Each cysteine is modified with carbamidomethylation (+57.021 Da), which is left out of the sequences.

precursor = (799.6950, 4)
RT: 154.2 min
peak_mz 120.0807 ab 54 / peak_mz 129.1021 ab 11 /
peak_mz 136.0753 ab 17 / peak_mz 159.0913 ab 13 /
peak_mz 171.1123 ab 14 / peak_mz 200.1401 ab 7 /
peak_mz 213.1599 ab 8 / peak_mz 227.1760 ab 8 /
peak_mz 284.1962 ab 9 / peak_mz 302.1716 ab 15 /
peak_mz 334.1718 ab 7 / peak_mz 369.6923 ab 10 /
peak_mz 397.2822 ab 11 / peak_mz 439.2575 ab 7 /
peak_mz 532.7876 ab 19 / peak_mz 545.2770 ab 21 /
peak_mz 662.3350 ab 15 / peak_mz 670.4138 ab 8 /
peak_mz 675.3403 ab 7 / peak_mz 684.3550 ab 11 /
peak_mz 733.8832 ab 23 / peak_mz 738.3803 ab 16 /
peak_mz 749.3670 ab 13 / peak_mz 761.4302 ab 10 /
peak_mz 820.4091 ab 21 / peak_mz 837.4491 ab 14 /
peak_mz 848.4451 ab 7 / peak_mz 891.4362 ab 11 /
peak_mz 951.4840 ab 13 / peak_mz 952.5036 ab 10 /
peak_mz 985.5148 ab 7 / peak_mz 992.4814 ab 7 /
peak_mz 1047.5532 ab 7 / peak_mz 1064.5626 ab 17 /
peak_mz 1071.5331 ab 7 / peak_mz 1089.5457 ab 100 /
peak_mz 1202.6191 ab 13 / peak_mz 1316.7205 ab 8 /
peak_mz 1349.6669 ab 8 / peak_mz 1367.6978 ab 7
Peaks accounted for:
| m/z | ion |
|---|---|
| 1089.5457 | y10 |
| 120.0807 | imm(F) |
| 820.4091 | y7 |
| 545.2770 | y10^2 |
| 1064.5626 | b10 |
| 738.3803 | b7 |
| 662.3350 | y5 |
| 171.1123 | internal AV |
| 837.4491 | b8 |
| 1202.6191 | y11 |
| 951.4840 | b9 |
| 159.0913 | imm(W) |
| 749.3670 | y6 |
| 891.4362 | y8 |
| 284.1962 | internal LVA |
| 213.1599 | internal VL |
| 227.1760 | internal IL |
| 439.2575 | b4 |
| 992.4814 | y9 |
| 1047.5532 | b10-17 |
| 1367.6978 | b13-18 |
| 1071.5331 | y10-18 |
Proposed peptides:
#1 PILDNNAVNLFSSVLVALLLPTAASGFWPR	90%
Formula: C150H235N37O40 | Error: +0.5 ppm | Cleavages seen: 12 of 29 | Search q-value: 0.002 | From protein: Transmembrane protein 19 (Tmem19, Q91W52) | Organism: Mus musculus | Measured neutral mass: 3194.751 Da | Order not fixed by the main ion series: P1-D4, N5-A7, F11-L19, G26-R30

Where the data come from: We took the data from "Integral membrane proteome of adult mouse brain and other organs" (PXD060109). The biological source of the sample is Mus musculus. The sample: genotype: wild type; material: kidney; extract: integral membrane fraction (carbonate-extracted); time: adult. Proteolysis was carried out with trypsin.